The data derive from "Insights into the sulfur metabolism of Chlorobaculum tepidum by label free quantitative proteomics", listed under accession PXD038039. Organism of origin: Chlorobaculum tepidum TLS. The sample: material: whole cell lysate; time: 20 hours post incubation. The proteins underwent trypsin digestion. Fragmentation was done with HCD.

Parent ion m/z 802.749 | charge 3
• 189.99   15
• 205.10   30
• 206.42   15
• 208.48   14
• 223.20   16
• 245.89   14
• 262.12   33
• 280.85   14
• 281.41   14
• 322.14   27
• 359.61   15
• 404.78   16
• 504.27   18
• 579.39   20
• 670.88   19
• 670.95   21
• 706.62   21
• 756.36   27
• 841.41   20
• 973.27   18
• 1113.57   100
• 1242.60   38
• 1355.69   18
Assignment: GFGIELSYALLEPFIHDDTLR (probable, 90%)
Modified residues: none
Formula: C112H168N26O33
Bond coverage: 7 of 20
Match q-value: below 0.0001
Source protein: UDP-N-acetylenolpyruvoylglucosamine reductase (murB, Q8KD27)
Protein positions: 472-492
Organism: Chlorobaculum tepidum
Neutral mass: 2405.225 Da
Labelled peaks: 504.27 -> y4+, 756.36 -> y6+, 1113.57 -> y9+, 1242.60 -> y10+, 1355.69 -> y11+, 205.10 -> b2+, 262.12 -> b3+, 322.14 -> int(SYA)